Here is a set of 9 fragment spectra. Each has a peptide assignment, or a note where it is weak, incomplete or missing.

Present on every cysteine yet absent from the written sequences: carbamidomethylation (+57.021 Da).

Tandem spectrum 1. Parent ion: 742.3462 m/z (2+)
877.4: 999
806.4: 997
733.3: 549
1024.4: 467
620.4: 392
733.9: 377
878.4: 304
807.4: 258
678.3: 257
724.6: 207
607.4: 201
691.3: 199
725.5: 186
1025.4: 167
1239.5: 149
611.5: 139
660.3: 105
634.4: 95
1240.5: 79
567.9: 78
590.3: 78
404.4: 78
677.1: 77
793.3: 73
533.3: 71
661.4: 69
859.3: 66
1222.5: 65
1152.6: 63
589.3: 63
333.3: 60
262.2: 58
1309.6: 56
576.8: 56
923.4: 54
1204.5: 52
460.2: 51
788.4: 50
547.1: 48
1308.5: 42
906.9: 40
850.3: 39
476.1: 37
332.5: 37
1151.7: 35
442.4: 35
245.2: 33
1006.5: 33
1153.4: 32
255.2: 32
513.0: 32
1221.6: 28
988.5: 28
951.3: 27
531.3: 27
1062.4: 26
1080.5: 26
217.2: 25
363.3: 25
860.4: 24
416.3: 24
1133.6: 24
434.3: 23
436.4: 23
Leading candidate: MLSQFAN(+0.98)GTEAASR (confidence 99%)
Precursor error: +0.4 ppm; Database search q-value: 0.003; Precursor neutral mass: 1482.678 Da
Fragment annotation:
217.2,a2
262.2,y2
333.3,y3
460.2,b4
533.3,y5
576.8,y11++
589.3,b5-H2O
590.3,b5-NH3
607.4,b5
611.5,y12-H2O++
620.4,y12++
634.4,y6
660.3,b6-H2O
678.3,b6
691.3,y7
733.3,p-H2O++
788.4,y8-H2O
793.3,b7
806.4,y8
807.4,y8 iso1
850.3,b8
859.3,y9-H2O
877.4,y9
878.4,y9 iso1
923.4,a9
951.3,b9
1006.5,y10-H2O
1024.4,y10
1025.4,y10 iso1
1062.4,b10-H2O
1080.5,b10
1133.6,b11-H2O
1152.6,y11
1153.4,y11 iso1
1204.5,b12-H2O
1221.6,y12-H2O
1239.5,y12
1240.5,y12 iso1
1309.6,b13

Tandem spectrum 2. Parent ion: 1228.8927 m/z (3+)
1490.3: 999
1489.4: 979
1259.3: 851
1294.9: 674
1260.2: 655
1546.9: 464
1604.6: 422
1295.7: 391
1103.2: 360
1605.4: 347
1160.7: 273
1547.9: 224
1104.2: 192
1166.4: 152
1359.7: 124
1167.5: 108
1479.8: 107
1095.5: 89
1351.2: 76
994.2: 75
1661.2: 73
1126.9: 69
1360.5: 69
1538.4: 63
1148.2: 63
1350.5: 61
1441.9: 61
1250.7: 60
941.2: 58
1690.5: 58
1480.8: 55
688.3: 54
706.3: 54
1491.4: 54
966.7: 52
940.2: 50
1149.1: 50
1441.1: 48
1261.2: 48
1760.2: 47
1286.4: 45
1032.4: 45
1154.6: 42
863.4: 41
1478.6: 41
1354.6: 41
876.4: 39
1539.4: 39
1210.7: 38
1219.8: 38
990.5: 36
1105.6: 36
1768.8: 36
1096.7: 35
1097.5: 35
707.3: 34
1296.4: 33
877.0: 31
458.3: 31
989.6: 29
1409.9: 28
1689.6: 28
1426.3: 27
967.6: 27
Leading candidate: GFTGIDDPYEAPTN(+0.98)PEVECRTDLEELEESIEK picked at isotope +1 (confidence 75%); else GFTGIDDPYEAPTNPEVECRTDLEELEESIEK picked at isotope +2 (confidence 10%)
Either deamidation, or the instrument picked a heavier isotope.
Precursor neutral mass: 3683.656 Da (M+1 peak)
Fragment annotation under the best match:
688.3,b7-H2O
706.3,b7
1095.5,b10
1103.2,y18++
1105.6,y9
1160.7,y19++ or y30+++
1166.4,b11
1167.5,b11 iso1
1259.3,y21++
1294.9,y22++
1354.6,b24++
1359.7,y23++
1441.1,y24++
1479.8,b14
1480.8,b14 iso1
1489.4,y25++
1546.9,y26++
1604.6,y27++ or b28++
1661.2,y28++

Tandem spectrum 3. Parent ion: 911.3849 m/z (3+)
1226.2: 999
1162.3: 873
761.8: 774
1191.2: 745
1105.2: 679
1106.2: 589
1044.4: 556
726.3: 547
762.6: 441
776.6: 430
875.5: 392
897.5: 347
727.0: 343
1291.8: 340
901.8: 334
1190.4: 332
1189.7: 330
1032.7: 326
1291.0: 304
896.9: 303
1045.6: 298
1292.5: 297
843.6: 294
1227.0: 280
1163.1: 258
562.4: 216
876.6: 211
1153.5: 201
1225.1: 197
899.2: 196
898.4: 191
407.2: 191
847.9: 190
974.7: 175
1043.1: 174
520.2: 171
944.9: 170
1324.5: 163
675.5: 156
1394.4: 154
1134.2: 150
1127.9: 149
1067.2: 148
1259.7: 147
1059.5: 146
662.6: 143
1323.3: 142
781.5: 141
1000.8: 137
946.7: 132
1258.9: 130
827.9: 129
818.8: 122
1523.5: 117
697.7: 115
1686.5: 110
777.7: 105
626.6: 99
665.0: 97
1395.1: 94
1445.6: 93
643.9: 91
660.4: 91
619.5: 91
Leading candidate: AVATGMM(+15.99)SGDDAAEAGAYFDYVIGAME picked at isotope +3 (confidence 50%); else AVATGM(+15.99)MSGDDAAEAGAYFDYVIGAME picked at isotope +3 (confidence 40%)
Localization is not certain.
Precursor neutral mass: 2731.133 Da (M+3 peak)
Fragment annotation under the best match:
407.2,y4
520.2,y5
562.4,b12++
619.5,y6
662.6,b14++
697.7,b15++
726.3,b16++
761.8,b17++
843.6,b18++
897.5,y8
898.4,y8 iso1
974.7,b20++
1044.4,y9
1045.6,y9 iso1
1162.3,b23++
1190.4,b24++
1226.2,b25++
1291.8,b26++
1323.3,b14
1394.4,b15

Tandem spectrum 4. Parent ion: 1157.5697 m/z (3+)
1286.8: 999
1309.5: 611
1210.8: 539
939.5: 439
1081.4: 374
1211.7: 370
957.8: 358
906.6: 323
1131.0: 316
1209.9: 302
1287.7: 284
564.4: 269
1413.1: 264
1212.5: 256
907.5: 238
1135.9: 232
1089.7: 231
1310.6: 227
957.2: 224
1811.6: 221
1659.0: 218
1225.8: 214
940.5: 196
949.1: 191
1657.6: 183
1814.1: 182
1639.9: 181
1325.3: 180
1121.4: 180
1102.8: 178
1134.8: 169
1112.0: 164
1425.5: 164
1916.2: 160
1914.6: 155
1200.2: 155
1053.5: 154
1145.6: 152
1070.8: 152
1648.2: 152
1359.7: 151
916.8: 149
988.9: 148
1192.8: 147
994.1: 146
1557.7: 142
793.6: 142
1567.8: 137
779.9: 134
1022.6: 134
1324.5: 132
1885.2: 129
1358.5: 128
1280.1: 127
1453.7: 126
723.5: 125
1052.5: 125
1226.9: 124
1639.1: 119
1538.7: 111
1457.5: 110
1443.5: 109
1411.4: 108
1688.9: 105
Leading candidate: EKIEEPYIQVDVITPEEFVGTIM(+15.99)DLCQTR picked at isotope +2 (confidence 90%)
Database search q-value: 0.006; Precursor neutral mass: 3469.687 Da (M+2 peak)
Fragment annotation:
564.4,y4
793.6,y13++
906.6,y15++
939.5,y7
940.5,y7 iso1
957.2,y16++
1052.5,y8
1200.2,b21-H2O++
1210.8,y10
1211.7,y10 iso1
1309.5,y11
1310.6,y11 iso1
1453.7,b25++
1567.8,y13-H2O
1648.2,b28++

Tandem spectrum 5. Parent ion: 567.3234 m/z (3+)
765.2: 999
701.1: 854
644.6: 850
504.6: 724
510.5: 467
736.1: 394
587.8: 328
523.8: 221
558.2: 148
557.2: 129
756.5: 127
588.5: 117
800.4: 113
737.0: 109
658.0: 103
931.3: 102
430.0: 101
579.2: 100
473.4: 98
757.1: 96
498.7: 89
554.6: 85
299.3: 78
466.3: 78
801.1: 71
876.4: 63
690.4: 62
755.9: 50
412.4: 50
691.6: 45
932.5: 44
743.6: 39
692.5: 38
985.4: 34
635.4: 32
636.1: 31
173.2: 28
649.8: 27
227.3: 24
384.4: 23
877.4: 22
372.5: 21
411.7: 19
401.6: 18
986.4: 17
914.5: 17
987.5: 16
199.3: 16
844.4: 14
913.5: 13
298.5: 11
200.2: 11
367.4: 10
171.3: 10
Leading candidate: VAQILQTSDRGELLR picked at isotope +1 (confidence 99%)
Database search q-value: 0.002; Precursor neutral mass: 1698.948 Da (M+1 peak)
Fragment annotation:
299.3,b3
372.5,y6++
430.0,y7++
473.4,y8++
510.5,y13+++
523.8,y9++
557.2,b10++
579.2,y10-H2O++ or y10-NH3++
587.8,y10++
644.6,y11++
649.8,b12++
701.1,y12++
743.6,y6
765.2,y13++
800.4,y14++

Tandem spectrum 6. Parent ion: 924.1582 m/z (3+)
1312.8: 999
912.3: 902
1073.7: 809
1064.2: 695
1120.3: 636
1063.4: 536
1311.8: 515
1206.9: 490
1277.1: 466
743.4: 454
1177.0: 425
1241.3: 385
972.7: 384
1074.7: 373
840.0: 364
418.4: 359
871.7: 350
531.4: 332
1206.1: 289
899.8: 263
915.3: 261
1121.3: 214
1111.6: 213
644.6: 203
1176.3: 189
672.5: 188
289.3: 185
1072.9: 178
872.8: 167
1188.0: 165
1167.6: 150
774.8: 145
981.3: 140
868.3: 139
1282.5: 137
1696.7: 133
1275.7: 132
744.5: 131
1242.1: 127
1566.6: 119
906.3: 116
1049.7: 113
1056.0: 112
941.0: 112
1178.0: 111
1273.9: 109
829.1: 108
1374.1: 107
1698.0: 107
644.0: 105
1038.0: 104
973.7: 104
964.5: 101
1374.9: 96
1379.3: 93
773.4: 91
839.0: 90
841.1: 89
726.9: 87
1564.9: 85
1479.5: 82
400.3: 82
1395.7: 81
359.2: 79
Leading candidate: LNMPDTPVIEGDITSITTQVILEAAK picked at isotope +1 (confidence 99%)
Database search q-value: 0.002; Precursor neutral mass: 2769.453 Da (M+1 peak)
Fragment annotation:
289.3,y3
359.2,b3
400.3,y4-H2O
418.4,y4
531.4,y5
644.6,y6
672.5,b6
743.4,y7
840.0,b16-H2O++
871.7,y8
872.8,y8 iso1
899.8,b17++
941.0,b18-H2O++
972.7,y9
973.7,y9 iso1
1049.7,y20++
1063.4,b20++
1073.7,y10
1074.7,y10 iso1
1120.3,b21++
1167.6,b11
1177.0,b22++
1206.1,y23++
1241.3,b23++
1273.9,y12
1277.1,b24++
1395.7,b13

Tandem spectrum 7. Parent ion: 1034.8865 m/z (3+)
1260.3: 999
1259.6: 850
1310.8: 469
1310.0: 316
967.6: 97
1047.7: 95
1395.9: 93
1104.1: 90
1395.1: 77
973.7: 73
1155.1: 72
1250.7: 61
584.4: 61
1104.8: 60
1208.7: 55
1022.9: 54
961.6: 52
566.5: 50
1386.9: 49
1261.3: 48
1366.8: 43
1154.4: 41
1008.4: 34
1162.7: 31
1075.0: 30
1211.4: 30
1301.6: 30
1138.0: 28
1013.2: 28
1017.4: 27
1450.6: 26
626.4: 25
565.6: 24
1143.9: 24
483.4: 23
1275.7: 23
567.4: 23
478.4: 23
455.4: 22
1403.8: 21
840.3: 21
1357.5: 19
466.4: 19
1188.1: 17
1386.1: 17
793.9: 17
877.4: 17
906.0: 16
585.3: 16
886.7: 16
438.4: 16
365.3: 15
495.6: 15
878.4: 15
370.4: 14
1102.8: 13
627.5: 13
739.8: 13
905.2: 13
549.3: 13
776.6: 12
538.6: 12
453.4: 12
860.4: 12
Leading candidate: LAQGLTPLTLPETTMMGALFEFIHSASPK picked at isotope +1 (confidence 90%)
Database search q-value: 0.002; Precursor neutral mass: 3101.638 Da (M+1 peak)
Fragment annotation:
483.4,b5
566.5,b6-H2O
584.4,b6
585.3,b6 iso1
626.4,y6
627.5,y6 iso1
840.3,y23+++
961.6,b19-H2O++
967.6,y27-H2O+++ or y27-NH3+++
1047.7,y19++
1104.1,y20++
1162.7,y10
1211.4,y22++
1250.7,y23-H2O++
1259.6,y23++
1275.7,y11
1310.0,y24++
1366.8,y25++
1395.1,y26++
1403.8,y13

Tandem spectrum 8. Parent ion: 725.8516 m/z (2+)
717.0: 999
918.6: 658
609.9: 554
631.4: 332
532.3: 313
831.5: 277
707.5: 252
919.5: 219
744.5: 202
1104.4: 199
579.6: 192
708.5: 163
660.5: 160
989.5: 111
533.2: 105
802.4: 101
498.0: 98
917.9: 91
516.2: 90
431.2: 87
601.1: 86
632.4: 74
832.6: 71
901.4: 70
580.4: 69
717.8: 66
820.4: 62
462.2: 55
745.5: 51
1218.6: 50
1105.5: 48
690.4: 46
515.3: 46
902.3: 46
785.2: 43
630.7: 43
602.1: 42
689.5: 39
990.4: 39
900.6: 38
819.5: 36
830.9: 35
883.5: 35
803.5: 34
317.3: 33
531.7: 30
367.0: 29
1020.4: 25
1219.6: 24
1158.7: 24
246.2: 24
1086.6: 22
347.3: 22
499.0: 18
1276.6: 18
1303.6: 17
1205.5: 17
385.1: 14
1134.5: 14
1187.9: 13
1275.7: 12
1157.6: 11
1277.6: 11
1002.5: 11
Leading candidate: MTNN(+0.98)ASSIVTNAAR (confidence 90%); else MTN(+0.98)NASSIVTNAAR (confidence 5%)
Localization is not certain.
Precursor error: +0.3 ppm; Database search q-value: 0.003; Precursor neutral mass: 1449.689 Da
Fragment annotation under the best match:
246.2,y2
317.3,y3
347.3,b3
431.2,y4
462.2,b4
516.2,b5-NH3
532.3,y5
533.2,b5
601.1,y12-H2O++
609.9,y12++
631.4,y6
632.4,y6 iso1
660.5,y13++
717.0,p-H2O++
744.5,y7
745.5,y7 iso1
802.4,b8-H2O
820.4,b8
831.5,y8
832.6,y8 iso1
900.6,y9-H2O
918.6,y9
919.5,b9
989.5,y10
990.4,y10 iso1
1002.5,b10-H2O
1020.4,b10
1086.6,y11-H2O
1104.4,y11
1105.5,y11 iso1
1134.5,b11
1205.5,b12
1218.6,y12
1219.6,y12 iso1
1276.6,b13
1277.6,b13 iso1

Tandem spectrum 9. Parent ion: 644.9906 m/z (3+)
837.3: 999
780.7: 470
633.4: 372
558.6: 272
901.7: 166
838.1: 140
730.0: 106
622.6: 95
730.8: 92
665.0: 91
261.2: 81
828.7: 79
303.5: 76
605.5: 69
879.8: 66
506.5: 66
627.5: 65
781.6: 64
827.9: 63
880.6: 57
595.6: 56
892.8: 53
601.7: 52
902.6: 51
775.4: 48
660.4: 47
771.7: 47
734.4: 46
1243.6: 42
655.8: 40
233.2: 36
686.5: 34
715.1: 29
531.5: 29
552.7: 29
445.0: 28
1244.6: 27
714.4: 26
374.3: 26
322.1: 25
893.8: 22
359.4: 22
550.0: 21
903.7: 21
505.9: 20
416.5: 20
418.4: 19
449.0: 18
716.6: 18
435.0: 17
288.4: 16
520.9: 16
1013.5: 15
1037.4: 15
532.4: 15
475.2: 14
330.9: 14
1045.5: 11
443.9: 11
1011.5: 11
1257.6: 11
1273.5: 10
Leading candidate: MEITSKPEQ(+0.98)LDEIDRK (confidence 95%)
Precursor error: -0.5 ppm; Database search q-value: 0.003; Precursor neutral mass: 1931.950 Da
Fragment annotation:
233.2,a2
261.2,b2
303.5,y2
374.3,b3
445.0,y7++
531.5,y4
558.6,y14+++
622.6,y10++
660.4,y5
686.5,y11++
730.0,y12++
775.4,y6
780.7,y13++
837.3,y14++
901.7,y15++
1243.6,y10
1244.6,y10 iso1

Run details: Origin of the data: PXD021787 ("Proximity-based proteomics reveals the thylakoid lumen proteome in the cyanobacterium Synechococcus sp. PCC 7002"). The study covers Synechococcus sp. and Picosynechococcus sp. PCC 7002. APEX2 proximity labelling was used to map the thylakoid lumen proteome of the cyanobacterium Synechococcus sp. PCC 7002. Biotinylated proteins from cells expressing lumen-targeted PsbU-APEX2 were compared with those from cells expressing cytoplasmic GFP-APEX2 (two independent samples each) by label-free proteomics. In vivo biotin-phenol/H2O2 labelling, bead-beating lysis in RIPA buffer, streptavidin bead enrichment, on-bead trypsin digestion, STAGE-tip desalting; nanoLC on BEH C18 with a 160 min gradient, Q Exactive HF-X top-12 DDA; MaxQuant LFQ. Enzymatic digestion was performed using trypsin. Spectra from Q Exactive HF-X. MS2 resolution: low (0.5 m/z tolerance).